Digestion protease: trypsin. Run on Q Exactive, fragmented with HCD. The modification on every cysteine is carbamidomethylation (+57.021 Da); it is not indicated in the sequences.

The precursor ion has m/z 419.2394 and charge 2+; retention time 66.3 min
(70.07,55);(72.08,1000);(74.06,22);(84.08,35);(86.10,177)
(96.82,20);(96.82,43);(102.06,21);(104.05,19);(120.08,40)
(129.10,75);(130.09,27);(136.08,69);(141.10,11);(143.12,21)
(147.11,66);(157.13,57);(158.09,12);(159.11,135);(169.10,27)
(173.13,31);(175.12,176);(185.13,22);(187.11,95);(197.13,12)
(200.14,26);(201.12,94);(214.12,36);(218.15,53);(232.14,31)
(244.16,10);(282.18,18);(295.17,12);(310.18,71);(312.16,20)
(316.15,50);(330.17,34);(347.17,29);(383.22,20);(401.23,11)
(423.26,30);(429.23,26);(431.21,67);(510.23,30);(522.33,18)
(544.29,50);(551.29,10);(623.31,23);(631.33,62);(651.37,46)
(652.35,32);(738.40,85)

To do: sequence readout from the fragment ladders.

Precursor (2+) at m/z 419.2394: neutral mass 836.464 Da.

With water plus a proton (19.018) as the starting point, the y ladder from the C-terminus reads:
y1 147.11: +128.09 = K
y2 310.18: +163.07 = Y
y3 423.26: +113.08 = L/I
y4 522.33: +99.07 = V
y5 651.37: +129.04 = E
y6 738.40: +87.03 = S
MH+ exceeds the last y ion by 99.07, corresponding to V

From a start of one proton (1.007), the b ions read from the N-terminal end:
b2 187.11: +186.10 = tentatively S + V, order unknown
b3 316.15: +129.04 = E

Match = VSEVLYK, mass (calc.) = 836.464 Da. Telling L from I takes more than these masses.

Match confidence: 99%
Interpreted peaks: 72.08 = imm(V); 84.08 = imm(K-NH3); 86.10 = imm(L/I); 102.06 = imm(E); 129.10 = y1-H2O; 130.09 = y1-NH3; 136.08 = imm(Y); 147.11 = y1; 159.11 = a2; 169.10 = b2-H2O; 187.11 = b2; 310.18 = y2; 316.15 = b3; 423.26 = y3; 429.23 = internal SEVL; 522.33 = y4; 651.37 = y5; 738.40 = y6